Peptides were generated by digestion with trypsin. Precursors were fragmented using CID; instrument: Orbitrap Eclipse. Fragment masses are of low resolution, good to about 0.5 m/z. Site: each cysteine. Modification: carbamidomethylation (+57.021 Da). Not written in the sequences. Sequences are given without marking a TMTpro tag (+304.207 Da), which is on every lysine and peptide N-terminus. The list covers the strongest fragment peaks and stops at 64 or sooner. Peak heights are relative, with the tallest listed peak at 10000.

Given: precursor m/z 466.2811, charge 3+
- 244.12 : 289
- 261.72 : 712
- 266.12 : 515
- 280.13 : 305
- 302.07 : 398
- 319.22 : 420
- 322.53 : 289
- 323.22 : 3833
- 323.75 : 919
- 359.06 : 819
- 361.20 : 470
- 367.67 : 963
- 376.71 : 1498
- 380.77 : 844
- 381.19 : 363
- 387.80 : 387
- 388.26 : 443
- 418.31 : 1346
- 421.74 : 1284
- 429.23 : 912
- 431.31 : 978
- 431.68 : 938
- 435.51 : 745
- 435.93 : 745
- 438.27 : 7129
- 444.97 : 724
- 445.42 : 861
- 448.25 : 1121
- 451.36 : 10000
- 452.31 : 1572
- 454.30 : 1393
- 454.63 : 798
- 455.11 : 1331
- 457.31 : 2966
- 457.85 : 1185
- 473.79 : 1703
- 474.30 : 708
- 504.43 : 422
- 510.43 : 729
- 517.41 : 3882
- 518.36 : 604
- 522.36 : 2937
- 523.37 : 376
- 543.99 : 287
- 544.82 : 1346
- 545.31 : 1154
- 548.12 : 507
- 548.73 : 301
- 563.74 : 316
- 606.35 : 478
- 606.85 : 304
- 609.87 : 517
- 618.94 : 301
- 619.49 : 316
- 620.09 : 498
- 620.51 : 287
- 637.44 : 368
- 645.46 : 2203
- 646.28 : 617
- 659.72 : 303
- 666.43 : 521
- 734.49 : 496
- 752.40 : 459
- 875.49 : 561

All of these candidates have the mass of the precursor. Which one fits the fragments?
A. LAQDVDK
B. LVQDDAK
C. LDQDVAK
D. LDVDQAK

LVQDDAK, choice B. In terms of matched b and y ions, the counts are 3 for A, 11 for B, 5 for C and 5 for D.

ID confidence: 0.99
Marked peaks:
y1	451.36
y2	522.36
y3	637.44
y4	752.40
y4²⁺	376.71
b1	418.31
b2	517.41
b3	645.46
b3²⁺	323.22
b4²⁺	380.77
b5	875.49
b5²⁺	438.27
b6²⁺	473.79
y2-H2O	504.43
b5-H2O²⁺	429.23
y1 13C	452.31
b2 13C	518.36
y2 13C	523.37
b3 13C	646.28